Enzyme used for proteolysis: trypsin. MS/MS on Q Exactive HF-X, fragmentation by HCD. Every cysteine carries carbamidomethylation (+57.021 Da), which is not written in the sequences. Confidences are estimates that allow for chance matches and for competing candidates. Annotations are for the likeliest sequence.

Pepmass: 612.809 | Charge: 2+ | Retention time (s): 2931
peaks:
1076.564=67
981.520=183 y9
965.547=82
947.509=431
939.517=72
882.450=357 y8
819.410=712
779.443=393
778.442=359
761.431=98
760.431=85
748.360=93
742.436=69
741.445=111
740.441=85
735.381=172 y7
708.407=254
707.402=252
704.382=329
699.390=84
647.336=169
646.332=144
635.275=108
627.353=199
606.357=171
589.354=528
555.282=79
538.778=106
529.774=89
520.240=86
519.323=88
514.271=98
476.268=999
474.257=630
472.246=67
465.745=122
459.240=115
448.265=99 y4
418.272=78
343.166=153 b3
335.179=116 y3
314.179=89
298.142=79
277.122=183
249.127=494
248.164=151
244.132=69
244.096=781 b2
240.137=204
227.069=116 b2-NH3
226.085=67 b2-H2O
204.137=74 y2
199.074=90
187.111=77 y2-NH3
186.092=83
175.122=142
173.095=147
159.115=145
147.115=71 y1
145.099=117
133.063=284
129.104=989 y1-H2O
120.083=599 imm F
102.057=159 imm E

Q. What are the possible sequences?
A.
- DQVFSAELMGK (confidence 99%)
Likely co-fragmented peptide: ANKAELIESVATSTGLTK (3+), giving y2 248.164, y4 418.272, b5 514.271, y5 519.323, y6 606.357, b6 627.353, y7 707.402, b7 740.441, y8 778.442